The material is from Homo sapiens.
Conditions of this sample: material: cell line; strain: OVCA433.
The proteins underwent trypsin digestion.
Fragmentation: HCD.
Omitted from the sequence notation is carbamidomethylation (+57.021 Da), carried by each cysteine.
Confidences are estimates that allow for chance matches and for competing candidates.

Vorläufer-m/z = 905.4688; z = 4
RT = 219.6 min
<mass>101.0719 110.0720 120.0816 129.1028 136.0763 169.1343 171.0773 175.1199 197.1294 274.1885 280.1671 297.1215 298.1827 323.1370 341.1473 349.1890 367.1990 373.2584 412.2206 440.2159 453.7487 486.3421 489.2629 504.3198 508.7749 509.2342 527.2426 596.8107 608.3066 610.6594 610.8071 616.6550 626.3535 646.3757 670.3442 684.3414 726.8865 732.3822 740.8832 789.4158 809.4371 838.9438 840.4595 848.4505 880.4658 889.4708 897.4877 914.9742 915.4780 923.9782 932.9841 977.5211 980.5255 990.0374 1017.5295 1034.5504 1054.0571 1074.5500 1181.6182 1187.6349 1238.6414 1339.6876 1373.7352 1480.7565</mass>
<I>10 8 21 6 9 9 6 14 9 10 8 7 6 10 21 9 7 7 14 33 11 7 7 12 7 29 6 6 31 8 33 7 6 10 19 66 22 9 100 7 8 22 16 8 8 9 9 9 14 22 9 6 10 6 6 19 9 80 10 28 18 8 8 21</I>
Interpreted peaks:
mz,ion
175.1199,y1
274.1885,y2
373.2584,y3
486.3421,y4
646.3757,y5
809.4371,y6
453.7487,y7^2
1181.6182,y9
1238.6414,y10
1339.6876,y11
670.3442,y11^2
840.4595,b7
977.5211,b8
489.2629,b8^2
1034.5504,b9
610.8071,b11^2
684.3414,b12^2
1480.7565,b13
740.8832,b13^2
789.4158,b14^2
838.9438,b15^2
889.4708,b16^2
932.9841,b17^2
412.2206,b7-NH3^2
508.7749,b9-H2O^2
880.4658,b16-H2O^2
923.9782,b17-H2O^2
980.5255,b18-H2O^2
169.1343,internal PV-CO
197.1294,internal PV
626.3535,internal PVTSLQ
732.3822,internal PYCLVV
101.0719,imm Q
110.0720,imm H
120.0816,imm F
136.0763,imm Y
Candidates:
* RVVQELDHGGEFIPVTSLQSSTGFQPYCLVVR (confidence 99%)
Mass error: +4.4 ppm; Bond coverage: 20 of 31; Taxon: Homo sapiens; Precursor neutral mass: 3617.846 Da